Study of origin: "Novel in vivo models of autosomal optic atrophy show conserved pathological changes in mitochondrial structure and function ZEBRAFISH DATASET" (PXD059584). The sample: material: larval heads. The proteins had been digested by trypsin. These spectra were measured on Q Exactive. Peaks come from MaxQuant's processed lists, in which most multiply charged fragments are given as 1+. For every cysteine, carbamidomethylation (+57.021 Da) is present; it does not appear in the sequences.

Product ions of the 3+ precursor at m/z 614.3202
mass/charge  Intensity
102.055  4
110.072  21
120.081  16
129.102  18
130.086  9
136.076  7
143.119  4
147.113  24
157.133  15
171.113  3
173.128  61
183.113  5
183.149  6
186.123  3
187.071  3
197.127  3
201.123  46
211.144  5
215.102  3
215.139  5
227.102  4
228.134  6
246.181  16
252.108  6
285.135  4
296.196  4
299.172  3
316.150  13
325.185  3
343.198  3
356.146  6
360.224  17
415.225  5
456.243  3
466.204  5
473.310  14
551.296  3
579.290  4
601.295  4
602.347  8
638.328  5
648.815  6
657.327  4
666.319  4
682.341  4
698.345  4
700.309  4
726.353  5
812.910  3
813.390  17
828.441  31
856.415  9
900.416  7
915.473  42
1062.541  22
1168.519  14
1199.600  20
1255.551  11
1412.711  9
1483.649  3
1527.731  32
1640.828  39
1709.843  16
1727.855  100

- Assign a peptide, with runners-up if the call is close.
  1. ISLDVNHFSPEELNVK | very strong, 99%

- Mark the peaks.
  y1 (147.113); y2 (246.181); y3 (360.224); y4 (473.310); y5 (602.347); y7 (828.441); y8 (915.473); y9 (1062.541); y10 (1199.600); y11++ (657.327); y12 (1412.711); y13 (1527.731); y14 (1640.828); y15 (1727.855); b2 (201.123); y1-H2O (129.102); y1-NH3 (130.086); y3-NH3 (343.198); y11-NH3++ (648.815); y12-NH3++ (698.345); y15-H2O (1709.843); b2-H2O (183.113); b3-H2O (296.196); a2 (173.128); internal DV (215.102); internal PE (227.102); internal LN (228.134); internal NH (252.108); internal HF (285.135); internal SLD (316.150); internal PEE (356.146); internal ELNV (456.243); internal DVNH (466.204); internal PEELNV (682.341); imm. E (102.055); imm. H (110.072); imm. F (120.081)

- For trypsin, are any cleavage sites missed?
  No missed sites.

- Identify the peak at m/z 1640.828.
  The annotation at m/z 1640.828 is y14, which stands for the last 14 residues (LDVNHFSPEELNVK), charge 1+.